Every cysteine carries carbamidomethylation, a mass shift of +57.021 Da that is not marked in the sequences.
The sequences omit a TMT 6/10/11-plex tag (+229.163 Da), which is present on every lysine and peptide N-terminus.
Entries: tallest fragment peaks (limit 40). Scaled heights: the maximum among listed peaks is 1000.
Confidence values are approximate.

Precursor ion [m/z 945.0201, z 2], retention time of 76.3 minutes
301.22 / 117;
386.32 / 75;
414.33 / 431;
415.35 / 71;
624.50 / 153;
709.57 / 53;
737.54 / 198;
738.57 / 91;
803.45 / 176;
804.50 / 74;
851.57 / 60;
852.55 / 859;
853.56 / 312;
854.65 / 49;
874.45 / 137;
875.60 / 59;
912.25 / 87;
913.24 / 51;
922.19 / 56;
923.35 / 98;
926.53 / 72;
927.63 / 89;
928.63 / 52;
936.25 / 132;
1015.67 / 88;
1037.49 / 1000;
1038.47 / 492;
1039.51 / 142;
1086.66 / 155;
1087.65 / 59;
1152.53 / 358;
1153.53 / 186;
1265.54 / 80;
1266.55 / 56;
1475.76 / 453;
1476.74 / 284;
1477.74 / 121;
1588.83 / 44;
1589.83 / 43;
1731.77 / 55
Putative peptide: ALPLLN[+0.9840]YAPTTQNSR
Probability correct: 99%
Mass error: -0.0 ppm
Share of listed intensity explained: 86%
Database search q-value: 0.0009
From protein: Phycobilisome rod-core linker polypeptide (Synpcc7942_2030, Q31LK9)
Species: Synechococcus elongatus
Measured neutral mass: 1888.026 Da
Residues whose order the peaks leave open: P3-L4, P9-R15
Peak labels:
- b1, 301.22
- a2, 386.32
- b2, 414.33
- b2 iso1, 415.35
- b4, 624.50
- a5, 709.57
- b5, 737.54
- y7, 803.45
- y7 iso1, 804.50
- b6, 852.55
- b6 iso1, 853.56
- y8, 874.45
- y8 iso1, 875.60
- parent-H2O^2+, 936.25
- b7, 1015.67
- y9, 1037.49
- y9 iso1, 1038.47
- b8, 1086.66
- b8 iso1, 1087.65
- y10, 1152.53
- y10 iso1, 1153.53
- y11, 1265.54
- y11 iso1, 1266.55
- y13, 1475.76
- y13 iso1, 1476.74
- y14, 1588.83
- y14 iso1, 1589.83

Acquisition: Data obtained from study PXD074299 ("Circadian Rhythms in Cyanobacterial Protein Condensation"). The origin of the sample is Synechococcus elongatus PCC 7942 = FACHB-805. Conditions of this sample: strain: PCC 7942; time: dawn; extract: soluble supernatant fraction. Proteins were proteolysed with trypsin. The peptide ions were fragmented by CID; the mass spectrometer was Orbitrap Fusion Lumos. Fragment tolerance: 0.5 m/z.